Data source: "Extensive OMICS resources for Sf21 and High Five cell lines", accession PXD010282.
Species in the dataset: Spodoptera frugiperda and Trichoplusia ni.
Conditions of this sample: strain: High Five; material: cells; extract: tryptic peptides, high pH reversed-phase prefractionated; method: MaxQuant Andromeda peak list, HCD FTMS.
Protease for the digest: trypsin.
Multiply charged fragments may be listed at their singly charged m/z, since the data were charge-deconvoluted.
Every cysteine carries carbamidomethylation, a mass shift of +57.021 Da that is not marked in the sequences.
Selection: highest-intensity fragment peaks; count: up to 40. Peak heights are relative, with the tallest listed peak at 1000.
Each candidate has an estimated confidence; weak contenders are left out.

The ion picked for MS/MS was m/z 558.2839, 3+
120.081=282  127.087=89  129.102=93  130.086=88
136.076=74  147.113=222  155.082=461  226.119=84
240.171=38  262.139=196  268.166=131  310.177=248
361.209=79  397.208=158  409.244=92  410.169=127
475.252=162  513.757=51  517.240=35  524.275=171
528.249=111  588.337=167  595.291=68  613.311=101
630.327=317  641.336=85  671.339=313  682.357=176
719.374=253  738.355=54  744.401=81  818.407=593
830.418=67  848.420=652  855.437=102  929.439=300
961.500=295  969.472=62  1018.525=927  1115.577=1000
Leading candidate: LPTFNGPQFFDVYK
Confidence in the match: almost certain
PTMs: none; Monoisotopic mass: 1671.8297 Da; Matched intensity: 36%; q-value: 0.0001; Residues the ladder does not order: L1-G6, P7-Q8
Peak labels: 818.407 [y6], 630.327 [b6], 671.339 [y5], 929.439 [y7-17], 120.081 [imm F], 310.177 [y2], 147.113 [y1], 524.275 [y4], 410.169 [internal FFD], 855.437 [b8], 129.102 [y1-18], 409.244 [y3], 130.086 [y1-17], 136.076 [imm Y], 513.757 [y8-17^2+], 517.240 [internal PTFNG]